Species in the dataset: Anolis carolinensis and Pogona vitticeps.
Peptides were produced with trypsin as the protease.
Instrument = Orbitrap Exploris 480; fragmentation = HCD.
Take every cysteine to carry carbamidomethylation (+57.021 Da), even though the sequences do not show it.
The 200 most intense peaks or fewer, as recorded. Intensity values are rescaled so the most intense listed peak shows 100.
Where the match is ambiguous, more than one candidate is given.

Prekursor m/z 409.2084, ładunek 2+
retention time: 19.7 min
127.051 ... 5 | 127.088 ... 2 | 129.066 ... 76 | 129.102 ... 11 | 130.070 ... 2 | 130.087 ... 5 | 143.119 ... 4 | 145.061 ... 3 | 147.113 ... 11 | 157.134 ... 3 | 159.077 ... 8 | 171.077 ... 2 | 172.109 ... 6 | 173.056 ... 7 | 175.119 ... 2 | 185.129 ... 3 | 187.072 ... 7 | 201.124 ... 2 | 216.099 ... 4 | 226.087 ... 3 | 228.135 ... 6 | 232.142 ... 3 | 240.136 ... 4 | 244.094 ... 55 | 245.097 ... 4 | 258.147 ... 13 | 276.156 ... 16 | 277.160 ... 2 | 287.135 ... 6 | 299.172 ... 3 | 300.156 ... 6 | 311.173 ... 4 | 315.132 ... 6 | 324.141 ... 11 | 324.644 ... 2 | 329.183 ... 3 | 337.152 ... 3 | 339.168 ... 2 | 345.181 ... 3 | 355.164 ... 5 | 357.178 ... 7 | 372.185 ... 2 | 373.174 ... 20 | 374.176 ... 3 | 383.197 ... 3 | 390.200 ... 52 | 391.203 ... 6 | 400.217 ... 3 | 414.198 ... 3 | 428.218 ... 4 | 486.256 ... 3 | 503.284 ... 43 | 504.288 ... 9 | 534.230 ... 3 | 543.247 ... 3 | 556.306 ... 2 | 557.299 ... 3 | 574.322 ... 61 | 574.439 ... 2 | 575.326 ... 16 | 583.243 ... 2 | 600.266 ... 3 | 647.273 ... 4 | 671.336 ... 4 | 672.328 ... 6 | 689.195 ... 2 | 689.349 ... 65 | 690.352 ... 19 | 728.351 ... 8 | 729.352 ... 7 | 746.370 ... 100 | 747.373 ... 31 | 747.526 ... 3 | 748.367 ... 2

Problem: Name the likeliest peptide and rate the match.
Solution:
  AGDALNEK, 99%

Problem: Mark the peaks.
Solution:
129.066: b2
129.102: y1-H2O
130.070: b2 isotope
130.087: y1-NH3
145.061: int(GD-CO)
147.113: y1
157.134: int(AL-CO)
159.077: int(DA-CO)
173.056: int(GD)
185.129: int(AL)
187.072: int(DA)
216.099: a3
228.135: int(LN)
244.094: b3
245.097: b3 isotope
258.147: y2-H2O
276.156: y2
277.160: y2 isotope
287.135: a4
299.172: int(ALN)
300.156: int(DAL)
315.132: b4
339.168: int(LNE-H2O)
345.181: y6^2+
357.178: int(LNE)
373.174: y3-NH3
374.176: y3-NH3 isotope
390.200: y3
391.203: y3 isotope
414.198: int(DALN)
428.218: b5
486.256: y4-NH3
503.284: y4
504.288: y4 isotope
556.306: y5-H2O
557.299: y5-NH3
574.322: y5
575.326: y5 isotope
671.336: y6-H2O
672.328: y6-NH3
689.349: y6
690.352: y6 isotope
746.370: y7
747.373: y7 isotope

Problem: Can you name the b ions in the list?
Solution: b2, b3, b4 and b5.

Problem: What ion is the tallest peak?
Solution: The m/z 746.370 peak is y7, meaning the last 7 residues (GDALNEK), charge 1+.

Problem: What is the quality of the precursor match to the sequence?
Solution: The mass error is +5.5 ppm, as the calculated m/z is 409.2061.